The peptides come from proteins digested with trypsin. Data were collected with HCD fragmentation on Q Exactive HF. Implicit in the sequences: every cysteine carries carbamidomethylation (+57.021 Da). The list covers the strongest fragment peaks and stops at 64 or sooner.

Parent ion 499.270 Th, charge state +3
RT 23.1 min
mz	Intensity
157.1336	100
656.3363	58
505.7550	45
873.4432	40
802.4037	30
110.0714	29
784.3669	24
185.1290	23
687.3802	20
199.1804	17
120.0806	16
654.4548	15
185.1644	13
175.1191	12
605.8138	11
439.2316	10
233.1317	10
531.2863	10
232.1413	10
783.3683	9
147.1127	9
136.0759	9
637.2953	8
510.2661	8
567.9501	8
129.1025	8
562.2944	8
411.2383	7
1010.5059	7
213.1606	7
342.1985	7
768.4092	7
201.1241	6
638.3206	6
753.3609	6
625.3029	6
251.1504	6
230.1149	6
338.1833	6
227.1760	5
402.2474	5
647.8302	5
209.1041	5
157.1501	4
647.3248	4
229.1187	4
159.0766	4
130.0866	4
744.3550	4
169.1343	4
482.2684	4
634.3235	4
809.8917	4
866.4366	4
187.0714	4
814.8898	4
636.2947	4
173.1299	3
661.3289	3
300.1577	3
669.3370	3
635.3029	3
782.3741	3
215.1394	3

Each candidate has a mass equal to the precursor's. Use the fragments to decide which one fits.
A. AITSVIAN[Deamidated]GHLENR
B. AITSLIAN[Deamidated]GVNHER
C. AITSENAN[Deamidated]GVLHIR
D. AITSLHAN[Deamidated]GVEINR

D, that is, AITSLHAN[Deamidated]GVEINR. Number of matched b and y ions: 7 for A, 8 for B, 6 for C and 13 for D.

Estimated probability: 0.99
Peak identities: [(110.0714, "imm(H)"), (157.1336, "a2"), (159.0766, "internal AN[Deamidated]-CO"), (173.1299, "internal SL-CO"), (175.1191, "y1"), (185.1290, "b2"), (187.0714, "internal AN[Deamidated]"), (201.1241, "internal SL"), (209.1041, "internal HA"), (215.1394, "internal IT"), (229.1187, "internal VE"), (251.1504, "internal LH"), (338.1833, "internal SLH"), (402.2474, "y3"), (439.2316, "internal TSLH"), (505.7550, "y9++"), (531.2863, "y4"), (562.2944, "y10++"), (605.8138, "y11++"), (647.3248, "y12-H2O++"), (647.8302, "y12-NH3++"), (656.3363, "y12++"), (687.3802, "y6"), (802.4037, "y7"), (866.4366, "b9"), (873.4432, "y8"), (1010.5059, "y9")]